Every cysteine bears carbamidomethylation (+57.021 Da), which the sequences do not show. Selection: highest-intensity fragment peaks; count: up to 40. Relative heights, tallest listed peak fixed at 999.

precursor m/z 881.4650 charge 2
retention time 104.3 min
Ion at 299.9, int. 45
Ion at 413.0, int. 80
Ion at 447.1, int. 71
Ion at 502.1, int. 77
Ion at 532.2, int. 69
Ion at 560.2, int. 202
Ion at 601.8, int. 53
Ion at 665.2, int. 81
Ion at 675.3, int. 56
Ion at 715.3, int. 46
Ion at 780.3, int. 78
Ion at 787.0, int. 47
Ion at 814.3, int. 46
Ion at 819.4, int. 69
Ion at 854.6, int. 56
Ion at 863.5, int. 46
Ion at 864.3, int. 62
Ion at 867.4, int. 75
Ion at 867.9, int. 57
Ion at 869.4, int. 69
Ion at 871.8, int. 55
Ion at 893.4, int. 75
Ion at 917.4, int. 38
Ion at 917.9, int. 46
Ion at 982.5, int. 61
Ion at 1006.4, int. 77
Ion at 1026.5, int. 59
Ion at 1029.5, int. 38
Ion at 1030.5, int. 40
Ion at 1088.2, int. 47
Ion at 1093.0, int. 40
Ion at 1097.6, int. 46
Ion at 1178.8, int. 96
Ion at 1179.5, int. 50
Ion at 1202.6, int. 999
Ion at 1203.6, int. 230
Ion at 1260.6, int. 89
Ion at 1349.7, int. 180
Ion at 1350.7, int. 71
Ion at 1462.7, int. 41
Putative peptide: GEILFPVLIDYPEEK, probability 99%
Calculated monoisotopic mass: 1760.9237 Da
Matched intensity: 72%
Cleavages seen: 8 of 14
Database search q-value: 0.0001
Order not fixed by the main ion series: G1-I3, P6-V7, P12-K15
Annotation: y4 = 502.1 | y5 +Y = 665.2 | y6 +D = 780.3 | y7 +I = 893.4 | y7 2+ = 447.1 | y8 +L = 1006.4 | y10 +PV = 1202.6 | y10 2+ = 601.8 | y11 +F = 1349.7 | y11 2+ = 675.3 | y12 +L = 1462.7 | b4 = 413.0 | b5 +F = 560.2 | b8 +PVL = 869.4 | b9 +I = 982.5 | b10 +D = 1097.6 | b11 +Y = 1260.6 | a5 = 532.2 | y10 13C = 1203.6 | y11 13C = 1350.7

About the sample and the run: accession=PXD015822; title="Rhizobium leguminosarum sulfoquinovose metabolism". Organism(s): Rhizobium cf. leguminosarum. Proteins were digested with trypsin. MS instrument: LTQ Orbitrap Elite | fragmentation: CID. Fragments were measured at unit resolution, so match them within 0.5 m/z.